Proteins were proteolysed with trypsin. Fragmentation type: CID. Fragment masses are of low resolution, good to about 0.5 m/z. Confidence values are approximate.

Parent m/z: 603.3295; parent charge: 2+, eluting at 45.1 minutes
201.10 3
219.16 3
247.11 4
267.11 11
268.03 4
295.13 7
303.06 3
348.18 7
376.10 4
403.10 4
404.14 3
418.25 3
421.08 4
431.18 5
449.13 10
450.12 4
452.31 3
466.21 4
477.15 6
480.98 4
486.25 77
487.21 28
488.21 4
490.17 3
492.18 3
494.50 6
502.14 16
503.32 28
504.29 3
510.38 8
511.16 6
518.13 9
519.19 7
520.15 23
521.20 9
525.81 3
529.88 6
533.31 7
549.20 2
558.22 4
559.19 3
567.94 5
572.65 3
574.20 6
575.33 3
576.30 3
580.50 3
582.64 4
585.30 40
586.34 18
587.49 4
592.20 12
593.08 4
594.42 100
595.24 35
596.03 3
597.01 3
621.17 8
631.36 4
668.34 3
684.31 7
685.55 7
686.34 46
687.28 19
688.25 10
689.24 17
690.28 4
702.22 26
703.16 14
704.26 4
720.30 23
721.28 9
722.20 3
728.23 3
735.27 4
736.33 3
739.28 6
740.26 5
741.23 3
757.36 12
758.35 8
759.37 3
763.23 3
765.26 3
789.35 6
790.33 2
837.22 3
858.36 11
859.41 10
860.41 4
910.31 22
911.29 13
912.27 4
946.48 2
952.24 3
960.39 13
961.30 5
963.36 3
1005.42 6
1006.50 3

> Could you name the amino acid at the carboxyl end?
Arginine, symbol R.

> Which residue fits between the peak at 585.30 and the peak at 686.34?
Observed difference: 101.04. Matching residue: threonine (T). Residue mass: 101.05.

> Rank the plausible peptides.
1) AEFTATVPLTR - confident, 99%

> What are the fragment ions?
201.10 is b2; 348.18 is b3; 431.18 is b4-H2O; 449.13 is b4; 450.12 is b4 isotope; 486.25 is y4; 487.21 is y4 isotope; 502.14 is b5-H2O; 503.32 is y9++; 520.15 is b5; 521.20 is b5 isotope; 585.30 is y5; 586.34 is y5 isotope; 594.42 is p-H2O++; 621.17 is b6; 668.34 is y6-H2O; 686.34 is y6; 687.28 is y6 isotope; 702.22 is b7-H2O; 703.16 is b7-H2O isotope; 720.30 is b7; 721.28 is b7 isotope; 757.36 is y7; 758.35 is y7 isotope; 858.36 is y8; 1005.42 is y9; 1006.50 is y9 isotope

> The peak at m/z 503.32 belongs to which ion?
m/z: 503.32 | Ion: y9++ | Description: the last 9 residues (FTATVPLTR), charge 2+

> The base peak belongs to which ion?
The ion p-H2O++ gives the peak at m/z 594.42; it corresponds to the whole peptide after loss of water.

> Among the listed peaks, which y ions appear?
y4, y5, y6, y7, y8 and y9.

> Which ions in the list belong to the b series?
b2, b3, b4, b5, b6 and b7.